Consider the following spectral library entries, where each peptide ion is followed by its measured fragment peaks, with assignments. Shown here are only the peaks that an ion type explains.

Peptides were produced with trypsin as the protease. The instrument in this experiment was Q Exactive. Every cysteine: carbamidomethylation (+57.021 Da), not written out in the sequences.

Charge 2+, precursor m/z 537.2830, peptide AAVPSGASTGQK
(130.086, 10) y1-17
(143.082, 40) b2
(147.113, 15) y1
(157.097, 11) int PS-28
(185.092, 3) int PS
(197.129, 15) int VP
(257.160, 6) y2-18
(520.277, 13) y5
(648.331, 46) y7
(735.361, 80) y8
(832.418, 100) y9
Reliability: 0.99